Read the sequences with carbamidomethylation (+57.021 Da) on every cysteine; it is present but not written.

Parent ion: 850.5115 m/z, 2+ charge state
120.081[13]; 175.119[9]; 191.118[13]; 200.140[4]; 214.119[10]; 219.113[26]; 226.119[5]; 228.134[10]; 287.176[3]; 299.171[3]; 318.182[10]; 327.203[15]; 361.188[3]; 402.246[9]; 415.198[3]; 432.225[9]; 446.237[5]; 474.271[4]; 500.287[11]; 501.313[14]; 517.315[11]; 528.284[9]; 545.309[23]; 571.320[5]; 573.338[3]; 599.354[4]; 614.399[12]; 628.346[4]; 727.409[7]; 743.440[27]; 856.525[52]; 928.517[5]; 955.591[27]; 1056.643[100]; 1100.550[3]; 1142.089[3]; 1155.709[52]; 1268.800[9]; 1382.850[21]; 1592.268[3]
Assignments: 175.119 -> y1; 402.246 -> y3; 501.313 -> y4; 614.399 -> y5; 743.440 -> y6; 856.525 -> y7; 955.591 -> y8; 1056.643 -> y9; 1155.709 -> y10; 1268.800 -> y11; 1382.850 -> y12; 219.113 -> b2; 318.182 -> b3; 432.225 -> b4; 545.309 -> b5; 415.198 -> b4-17; 528.284 -> b5-17; 727.409 -> b7-18; 191.118 -> a2; 517.315 -> a5; 200.140 -> internal NL-28; 214.119 -> internal VN; 228.134 -> internal NL; 327.203 -> internal VNL; 361.188 -> internal FVN; 474.271 -> internal FVNL; 120.081 -> F immonium
Ranked matches:
  AFVNLVTVLEIVNLR (0.99)
Mods: none | Precursor mass error: +3.1 ppm | From protein: Phospholipase B1, membrane-associated (PLB1, Q6P1J6) | Protein positions: 548-562 | Species: Homo sapiens | Observed mass: 1699.008 Da

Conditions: The sample comes from Homo sapiens. Peptides were produced with trypsin as the protease. Which fragmentation method? HCD.